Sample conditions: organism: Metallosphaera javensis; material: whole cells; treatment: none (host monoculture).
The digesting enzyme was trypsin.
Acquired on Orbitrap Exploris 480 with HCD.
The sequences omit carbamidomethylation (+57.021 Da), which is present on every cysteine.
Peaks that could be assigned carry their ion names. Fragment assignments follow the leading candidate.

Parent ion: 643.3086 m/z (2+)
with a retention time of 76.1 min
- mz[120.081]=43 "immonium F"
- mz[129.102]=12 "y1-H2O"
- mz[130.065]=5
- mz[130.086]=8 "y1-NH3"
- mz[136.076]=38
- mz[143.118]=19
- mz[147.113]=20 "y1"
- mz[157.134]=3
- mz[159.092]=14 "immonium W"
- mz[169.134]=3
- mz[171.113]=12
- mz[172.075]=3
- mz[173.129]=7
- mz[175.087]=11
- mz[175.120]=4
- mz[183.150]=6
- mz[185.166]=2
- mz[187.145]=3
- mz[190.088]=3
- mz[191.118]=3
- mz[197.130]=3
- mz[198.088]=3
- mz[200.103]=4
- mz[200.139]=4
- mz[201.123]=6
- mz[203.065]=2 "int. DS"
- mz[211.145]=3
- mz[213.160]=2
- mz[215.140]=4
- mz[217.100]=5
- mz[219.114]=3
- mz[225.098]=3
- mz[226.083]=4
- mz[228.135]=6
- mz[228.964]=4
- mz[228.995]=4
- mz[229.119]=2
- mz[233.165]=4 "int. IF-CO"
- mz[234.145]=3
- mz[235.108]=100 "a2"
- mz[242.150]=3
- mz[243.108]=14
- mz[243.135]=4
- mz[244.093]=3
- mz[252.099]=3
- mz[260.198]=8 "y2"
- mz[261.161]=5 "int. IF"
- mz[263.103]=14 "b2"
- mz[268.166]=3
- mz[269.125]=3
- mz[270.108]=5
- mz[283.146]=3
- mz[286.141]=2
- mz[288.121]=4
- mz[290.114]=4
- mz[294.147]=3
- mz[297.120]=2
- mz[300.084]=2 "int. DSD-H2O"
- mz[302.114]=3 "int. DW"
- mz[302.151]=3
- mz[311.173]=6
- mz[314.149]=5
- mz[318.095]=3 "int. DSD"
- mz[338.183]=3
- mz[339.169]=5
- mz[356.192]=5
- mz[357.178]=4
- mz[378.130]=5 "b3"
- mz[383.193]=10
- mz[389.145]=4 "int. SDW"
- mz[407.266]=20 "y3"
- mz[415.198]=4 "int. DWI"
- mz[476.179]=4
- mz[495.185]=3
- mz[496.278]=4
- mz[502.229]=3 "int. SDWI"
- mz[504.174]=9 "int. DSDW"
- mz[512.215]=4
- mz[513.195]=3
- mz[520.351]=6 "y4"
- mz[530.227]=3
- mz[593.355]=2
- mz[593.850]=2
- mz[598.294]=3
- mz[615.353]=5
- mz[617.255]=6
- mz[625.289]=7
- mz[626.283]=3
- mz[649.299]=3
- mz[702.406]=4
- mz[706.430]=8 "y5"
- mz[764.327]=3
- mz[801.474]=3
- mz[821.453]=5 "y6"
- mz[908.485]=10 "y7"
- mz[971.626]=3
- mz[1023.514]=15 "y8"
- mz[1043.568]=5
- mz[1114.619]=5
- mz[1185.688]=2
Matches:
1. DFDSDWIFLK	confident, 99%
Modified residues: none
Monoisotopic mass: 1284.6027 Da
Bond coverage: 8 of 9